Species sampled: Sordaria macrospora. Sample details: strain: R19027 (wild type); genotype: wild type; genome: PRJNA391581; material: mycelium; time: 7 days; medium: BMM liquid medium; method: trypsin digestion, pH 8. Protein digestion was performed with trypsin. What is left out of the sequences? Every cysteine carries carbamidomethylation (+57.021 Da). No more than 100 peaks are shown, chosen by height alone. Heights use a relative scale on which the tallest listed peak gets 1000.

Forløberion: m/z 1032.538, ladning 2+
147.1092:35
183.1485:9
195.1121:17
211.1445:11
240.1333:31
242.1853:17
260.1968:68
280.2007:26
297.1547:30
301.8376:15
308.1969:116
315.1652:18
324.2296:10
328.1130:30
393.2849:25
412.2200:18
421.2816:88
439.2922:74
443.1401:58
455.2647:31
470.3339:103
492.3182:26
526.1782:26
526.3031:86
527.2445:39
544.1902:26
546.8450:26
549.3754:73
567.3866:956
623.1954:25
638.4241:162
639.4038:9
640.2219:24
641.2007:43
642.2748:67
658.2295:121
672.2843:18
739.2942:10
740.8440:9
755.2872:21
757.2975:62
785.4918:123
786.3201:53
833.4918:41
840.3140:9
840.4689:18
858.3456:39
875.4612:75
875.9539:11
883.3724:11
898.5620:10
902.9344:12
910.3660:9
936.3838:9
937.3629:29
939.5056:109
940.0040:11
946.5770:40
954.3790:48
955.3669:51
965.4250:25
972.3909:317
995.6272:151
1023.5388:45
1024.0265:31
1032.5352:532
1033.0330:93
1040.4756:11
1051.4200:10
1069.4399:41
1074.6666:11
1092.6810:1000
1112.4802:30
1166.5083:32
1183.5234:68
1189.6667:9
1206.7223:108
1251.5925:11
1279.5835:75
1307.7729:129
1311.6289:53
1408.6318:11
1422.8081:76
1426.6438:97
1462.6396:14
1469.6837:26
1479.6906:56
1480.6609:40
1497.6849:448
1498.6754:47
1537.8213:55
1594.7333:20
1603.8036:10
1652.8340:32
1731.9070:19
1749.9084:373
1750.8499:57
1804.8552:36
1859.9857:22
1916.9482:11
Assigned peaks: y2 +LK 260.1968; y4 +PI 470.3339; y5 +P 567.3866; y6 +A 638.4241; y7 +F 785.4918; y8 +I 898.5620; y9 +P 995.6272; y10 +P 1092.6810; y10^2+ 546.8450; y11 +N 1206.7223; y12 +T 1307.7729; y13 +D 1422.8081; y14 +D 1537.8213; y15 +D 1652.8340; y16 +P 1749.9084; y16^2+ 875.4612; y17^2+ +K 939.5056; b3 +GEK 315.1652; b4 +P 412.2200; b5 +D 527.2445; b6 +D 642.2748; b7 +D 757.2975; b8 +T 858.3456; b9 +N 972.3909; b10 +P 1069.4399; b11 +P 1166.5083; b12 +I 1279.5835; b13 +F 1426.6438; b14 +A 1497.6849; b15 +P 1594.7333; b17 +PI 1804.8552; b17^2+ 902.9344; y2-H2O 242.1853; y16-H2O 1731.9070; y17-H2O 1859.9857; b3-H2O 297.1547; b7-H2O 739.2942; b9-H2O 954.3790; b9-NH3 955.3669; b10-H2O 1051.4200; b13-H2O 1408.6318; b14-H2O 1479.6906; b14-NH3 1480.6609; b14-NH3^2+ 740.8440; a12 1251.5925; a14 1469.6837; p-H2O^2+ 1023.5388; p-NH3^2+ 1024.0265; p^2+ 1032.5352; internal-PI-CO 183.1485; internal-PP 195.1121; internal-PI 211.1445; internal-PPI 308.1969; internal-PIL 324.2296; internal-PDD 328.1130; internal-PPIL 421.2816; internal-PDDD 443.1401; internal-PPIF 455.2647; internal-PPIFA 526.3031; internal-PDDDT 544.1902; internal-PDDDTN 658.2295; y17^2+ iso1 940.0040; p^2+ iso1 1033.0330; b14 iso1 1498.6754
First choice: GEKPDDDTNPPIFAPPILK
P(correct): 0.99
Mods: none; Molecular formula: C94H146N22O30; Calculated monoisotopic mass: 2063.0575 Da; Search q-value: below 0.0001; Protein match: Glutathione S-transferase (SMACR_12864, A0A8S8ZIX0); Organism: Sordaria macrospora; Measured neutral mass: 2063.061 Da; Order taken from the database: G1-E2, P16-I17, L18-K19